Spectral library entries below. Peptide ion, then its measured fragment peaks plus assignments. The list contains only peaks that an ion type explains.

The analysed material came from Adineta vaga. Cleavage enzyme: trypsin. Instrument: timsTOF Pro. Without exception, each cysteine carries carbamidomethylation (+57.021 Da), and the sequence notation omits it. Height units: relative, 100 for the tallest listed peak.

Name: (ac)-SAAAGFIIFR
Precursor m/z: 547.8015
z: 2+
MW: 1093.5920
#m/z (Th)	I(rel)	Ion
752.447	100	y6
823.483	81	y7
695.423	29	y5
894.518	26	y8
435.273	14	y3
272.123	11	b3
965.562	9	y9
318.183	6	internal GFI
343.162	4	b4
400.181	3	b5
305.161	3	y2-NH3
418.243	3	y3-NH3
389.221	3	internal AGFI
322.185	3	y2
254.116	2	b3-H2O
431.268	1	internal GFII
877.485	1	y8-NH3
531.334	1	y4-NH3
201.089	1	b2
372.190	1	a5
276.135	1	internal AGF
$$$$
Reliability: high

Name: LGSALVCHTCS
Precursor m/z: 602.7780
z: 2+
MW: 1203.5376
#m/z (Th)	I(rel)	Ion
763.284	100	y6
664.216	83	y5
876.367	62	y7
1091.460	55	y10
504.188	35	y4
1034.437	31	y9
947.409	30	y8
1073.451	19	y10-H2O
745.276	18	y6-H2O
329.184	18	b4
442.269	17	b5
399.144	14	internal CHT
311.171	13	b4-H2O
858.363	13	y7-H2O
414.271	10	a5
646.209	9	y5-H2O
301.189	8	a4
258.147	7	b3
929.401	7	y8-H2O
486.177	6	y4-H2O
397.165	6	internal VCH
424.259	5	b5-H2O
240.137	5	b3-H2O
939.471	5	b9
$$$$
Reliability: high